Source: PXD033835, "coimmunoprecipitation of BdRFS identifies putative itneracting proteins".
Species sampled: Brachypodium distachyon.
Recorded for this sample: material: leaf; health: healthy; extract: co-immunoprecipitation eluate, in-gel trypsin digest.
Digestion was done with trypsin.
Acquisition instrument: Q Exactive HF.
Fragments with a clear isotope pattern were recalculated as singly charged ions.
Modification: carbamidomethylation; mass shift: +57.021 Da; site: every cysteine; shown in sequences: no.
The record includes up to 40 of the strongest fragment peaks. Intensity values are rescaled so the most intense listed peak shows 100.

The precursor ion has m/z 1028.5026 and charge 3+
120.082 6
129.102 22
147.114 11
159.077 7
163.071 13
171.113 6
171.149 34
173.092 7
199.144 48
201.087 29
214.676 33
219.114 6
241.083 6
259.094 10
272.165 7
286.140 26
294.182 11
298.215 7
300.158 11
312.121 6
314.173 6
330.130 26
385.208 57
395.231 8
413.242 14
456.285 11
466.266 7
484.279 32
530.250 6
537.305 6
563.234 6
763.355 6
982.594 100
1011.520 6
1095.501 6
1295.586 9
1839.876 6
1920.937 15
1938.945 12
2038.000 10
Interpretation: VVVDAPPVTAAGDEQEEAKSEVVTVAEEASG
Chance of being right: 60%
Matched peaks: int. VVDA at 385.208, b2 at 199.144, a2 at 171.149, b5 at 484.279, int. VDA at 286.140, int. EEA at 330.130, b4 at 413.242, y2 at 163.071, int. VAE at 300.158, a5 at 456.285, int. PPV at 294.182, b4-H2O at 395.231, b3 at 298.215, b5-H2O at 466.266, int. VVD at 314.173, int. EEA-H2O at 312.121, y6 at 563.234, y8 at 763.355, int. PPVTAA at 537.305